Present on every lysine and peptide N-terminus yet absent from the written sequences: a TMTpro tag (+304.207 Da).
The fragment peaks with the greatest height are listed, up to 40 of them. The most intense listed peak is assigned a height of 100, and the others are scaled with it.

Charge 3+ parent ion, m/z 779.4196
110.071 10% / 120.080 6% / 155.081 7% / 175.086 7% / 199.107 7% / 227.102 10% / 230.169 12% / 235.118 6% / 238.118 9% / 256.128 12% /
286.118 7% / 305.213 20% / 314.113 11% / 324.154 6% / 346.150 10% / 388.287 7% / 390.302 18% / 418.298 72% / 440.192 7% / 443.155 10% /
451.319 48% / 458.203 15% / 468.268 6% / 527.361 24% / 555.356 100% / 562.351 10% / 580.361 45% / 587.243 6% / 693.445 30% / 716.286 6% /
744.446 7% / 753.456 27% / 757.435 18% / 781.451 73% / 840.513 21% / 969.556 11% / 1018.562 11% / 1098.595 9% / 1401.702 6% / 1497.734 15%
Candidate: IHPEPGTW[+15.9949]EEFLEK
Chance of being right: 65%
Lower-ranked matches: IHPEP[+15.9949]GTWEEFLEK - 5%
Precursor neutral mass: 2335.237 Da
Interpreted peaks for the leading candidate:
- 555.356: b_2
- 781.451: b_4
- 418.298: b_1
- 451.319: y_1
- 580.361: y_2
- 693.445: y_3
- 753.456: a_4
- 527.361: a_2
- 840.513: y_4
- 305.213: cleaved tag
- 390.302: a_1
- 458.203: internal-PGTW[+15.9949]
- 256.128: internal-PGT
- 969.556: y_5
- 1018.562: b_7-H2O
- 110.071: imm. H
- 562.351: y_2-H2O
- 227.102: internal-PE
- 1098.595: y_6
- 238.118: internal-PGT-H2O
- 199.107: internal-PE-CO
- 155.081: internal-PG
- 235.118: internal-HP
- 587.243: internal-PGTW[+15.9949]E
- 716.286: internal-PGTW[+15.9949]EE
- 468.268: b_6++
- 120.080: imm. F
- 324.154: internal-PEP

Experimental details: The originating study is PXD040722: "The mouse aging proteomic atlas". Sample organism: Mus musculus. Sample conditions: strain: C57BL/6J; genotype: wild type; mixed in run: ages 6, 15, 24 and 30 months. Proteins were proteolysed with trypsin. The measurements were made on Orbitrap Fusion Lumos.